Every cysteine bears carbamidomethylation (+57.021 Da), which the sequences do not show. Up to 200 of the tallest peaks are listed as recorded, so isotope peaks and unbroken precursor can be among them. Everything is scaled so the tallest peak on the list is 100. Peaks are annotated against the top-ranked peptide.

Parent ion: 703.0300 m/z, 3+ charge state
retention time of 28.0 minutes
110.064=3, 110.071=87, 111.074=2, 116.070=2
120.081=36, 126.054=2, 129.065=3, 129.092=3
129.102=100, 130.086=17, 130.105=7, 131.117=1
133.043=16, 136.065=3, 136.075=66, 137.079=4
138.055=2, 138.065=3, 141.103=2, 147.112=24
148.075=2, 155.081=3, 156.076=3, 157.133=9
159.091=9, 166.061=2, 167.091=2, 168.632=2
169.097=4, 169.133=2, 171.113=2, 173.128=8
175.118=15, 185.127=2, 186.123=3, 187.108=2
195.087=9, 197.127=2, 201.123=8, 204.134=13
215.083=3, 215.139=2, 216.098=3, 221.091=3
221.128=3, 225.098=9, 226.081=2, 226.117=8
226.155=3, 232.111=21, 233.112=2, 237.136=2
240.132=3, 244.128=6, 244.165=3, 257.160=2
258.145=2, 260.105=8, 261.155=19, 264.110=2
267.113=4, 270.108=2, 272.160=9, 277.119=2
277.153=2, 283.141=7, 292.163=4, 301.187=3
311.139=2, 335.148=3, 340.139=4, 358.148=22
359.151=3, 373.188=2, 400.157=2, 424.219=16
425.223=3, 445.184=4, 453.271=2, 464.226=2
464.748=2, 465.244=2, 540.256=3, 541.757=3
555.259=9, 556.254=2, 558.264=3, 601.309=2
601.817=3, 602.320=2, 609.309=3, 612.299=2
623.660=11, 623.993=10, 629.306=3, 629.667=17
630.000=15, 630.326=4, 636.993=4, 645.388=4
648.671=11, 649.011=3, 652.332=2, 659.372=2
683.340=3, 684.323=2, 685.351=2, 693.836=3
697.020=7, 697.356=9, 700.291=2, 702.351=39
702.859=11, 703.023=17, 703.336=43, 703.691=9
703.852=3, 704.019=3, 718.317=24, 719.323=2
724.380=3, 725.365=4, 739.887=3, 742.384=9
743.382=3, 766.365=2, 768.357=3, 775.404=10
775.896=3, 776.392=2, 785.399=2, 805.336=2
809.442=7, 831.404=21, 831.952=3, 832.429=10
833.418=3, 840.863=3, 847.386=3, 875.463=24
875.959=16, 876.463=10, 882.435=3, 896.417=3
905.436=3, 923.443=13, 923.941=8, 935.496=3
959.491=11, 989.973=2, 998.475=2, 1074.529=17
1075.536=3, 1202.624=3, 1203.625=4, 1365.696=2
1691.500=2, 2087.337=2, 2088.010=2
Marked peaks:
  147.112 y1+
  204.134 y2+
  261.155 y3+
  424.219 y4+
  555.259 y5+
  718.317 y6+
  831.404 y7+
  959.491 y8+
  1074.529 y9+
  1202.624 y10+
  601.817 y10++
  1365.696 y11+
  683.340 y11++
  739.887 y12++
  775.404 y13++
  831.952 y14++
  875.463 y15++
  629.667 y16+++
  648.671 y17+++
  221.091 b2+
  358.148 b3+
  445.184 b4+
  558.264 b5+
  629.306 b6+
  742.384 b7+
  905.436 b8+
  129.102 y1-H2O+
  130.086 y1-NH3+
  186.123 y2-H2O+
  187.108 y2-NH3+
  244.128 y3-NH3+
  935.496 y16-NH3++
  340.139 b3-H2O+
  540.256 b5-H2O+
  724.380 b7-H2O+
  630.326 b11-NH3++
  833.418 b14-H2O++
  601.309 a6+
  697.020 prec-H2O+++
  703.023 prec+++
  157.133 int. LA-CO
  167.091 int. GH-CO
  173.128 int. SL-CO
  185.127 int. LA
  195.087 int. GH
  201.123 int. SL
  225.098 int. HS
  272.160 int. SLA
  277.153 int. LY
  292.163 int. YK
  110.071 immonium H
  136.075 immonium Y
  111.074 immonium H 13C
  130.105 y1-H2O+ 13C
  137.079 immonium Y 13C
  359.151 b3+ 13C
  425.223 y4+ 13C
  602.320 y10++ 13C
  630.000 y16+++ 13C
  649.011 y17+++ 13C
  697.356 prec-H2O+++ 13C
  719.323 y6+ 13C
  743.382 b7+ 13C
  875.959 y15++ 13C
  876.463 y15++ 13C2
  1075.536 y9+ 13C
  1203.625 y10+ 13C
Top candidate: YGHSLALYKDKIYMYGGK - very high
Modifications: none | Elemental formula: C99H147N23O26S | Precursor mass error: +3.5 ppm | Backbone bonds with an ion: 17 of 17 | Protein's organism: Homo sapiens | Precursor neutral mass: 2106.068 Da | Residues the ladder does not order: none

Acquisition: Material from Homo sapiens was analysed. Conditions of this sample: material: urine; clinical group: healthy; extract: protein fraction (ultrafiltration retentate, digested); fraction: fraction 7-9; method: LC-MS/MS, Q Exactive. Peptides were fragmented with HCD.